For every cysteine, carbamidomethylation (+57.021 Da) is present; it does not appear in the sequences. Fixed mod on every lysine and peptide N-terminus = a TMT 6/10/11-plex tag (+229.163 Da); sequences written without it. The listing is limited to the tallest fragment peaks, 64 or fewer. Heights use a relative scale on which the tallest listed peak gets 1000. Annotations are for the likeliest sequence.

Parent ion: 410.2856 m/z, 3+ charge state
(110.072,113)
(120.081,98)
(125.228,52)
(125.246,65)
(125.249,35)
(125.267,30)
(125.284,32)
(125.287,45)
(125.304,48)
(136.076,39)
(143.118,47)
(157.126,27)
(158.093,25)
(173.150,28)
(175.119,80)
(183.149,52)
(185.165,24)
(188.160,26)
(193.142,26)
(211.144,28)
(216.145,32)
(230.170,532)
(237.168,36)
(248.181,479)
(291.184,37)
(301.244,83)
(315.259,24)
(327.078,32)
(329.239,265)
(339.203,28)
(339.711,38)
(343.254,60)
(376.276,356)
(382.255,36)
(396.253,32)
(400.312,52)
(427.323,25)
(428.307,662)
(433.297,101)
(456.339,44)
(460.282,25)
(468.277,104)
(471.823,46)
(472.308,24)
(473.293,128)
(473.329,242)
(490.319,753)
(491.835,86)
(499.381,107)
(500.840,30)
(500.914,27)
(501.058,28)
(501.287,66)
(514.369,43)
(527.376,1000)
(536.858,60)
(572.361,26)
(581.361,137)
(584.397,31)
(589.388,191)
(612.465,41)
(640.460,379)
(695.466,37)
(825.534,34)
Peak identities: y1 376.276, y2 490.319, y3 589.388, b1 329.239, b2 428.307, b3 527.376, b4 640.460, y2-H2O 472.308, y2-NH3 473.293, y3-NH3 572.361, a1 301.244, a2 400.312, a3 499.381, a4 612.465, intact tag 230.170
Possible sequences: {"VVVLVNK": "firm"}
Modified residues: only the fixed ones | Elemental formula: C52[13C]8H107N11[15N]2O13 | Error: +2.4 ppm | Bond coverage: 6 of 6 | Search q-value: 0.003 | Order taken from the database: none

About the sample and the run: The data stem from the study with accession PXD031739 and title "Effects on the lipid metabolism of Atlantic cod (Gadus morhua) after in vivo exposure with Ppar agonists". Material from Gadus morhua was analysed. Sample conditions: material: liver. Digestion of the proteins employed trypsin. The spectra come from Q Exactive, and fragmentation was by HCD.